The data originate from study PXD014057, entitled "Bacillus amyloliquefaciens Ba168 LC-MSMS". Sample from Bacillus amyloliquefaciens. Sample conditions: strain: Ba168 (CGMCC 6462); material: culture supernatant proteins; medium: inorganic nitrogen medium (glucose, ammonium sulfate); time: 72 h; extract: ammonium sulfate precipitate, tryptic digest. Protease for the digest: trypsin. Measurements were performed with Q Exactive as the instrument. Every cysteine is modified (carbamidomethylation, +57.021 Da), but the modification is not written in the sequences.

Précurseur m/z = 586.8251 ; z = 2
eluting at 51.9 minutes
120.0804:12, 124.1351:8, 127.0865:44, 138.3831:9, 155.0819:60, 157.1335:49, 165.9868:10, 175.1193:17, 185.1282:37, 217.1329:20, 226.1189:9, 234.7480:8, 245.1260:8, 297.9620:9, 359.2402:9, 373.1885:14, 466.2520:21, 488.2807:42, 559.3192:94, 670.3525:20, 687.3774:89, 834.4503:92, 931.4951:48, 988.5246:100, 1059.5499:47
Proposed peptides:
1. IAGPFQAEALR (99%)
Modifications: none
Elemental formula: C53H85N15O15
Monoisotopic mass: 1171.6350 Da
Bonds covered: 9 of 10
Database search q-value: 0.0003
Measured neutral mass: 1171.636 Da
Residues whose order the peaks leave open: A9-L10
Annotation: 988.5246 y9; 559.3192 y5; 834.4503 y7; 687.3774 y6; 155.0819 GP internal; 157.1335 a2; 931.4951 y8; 1059.5499 y10; 127.0865 GP-CO internal; 488.2807 y4; 185.1282 b2; 466.2520 y8++; 217.1329 PF-CO internal; 670.3525 y6-NH3; 175.1193 y1; 373.1885 PFQ internal; 120.0804 F immonium; 226.1189 AGP internal; 359.2402 y3; 245.1260 PF internal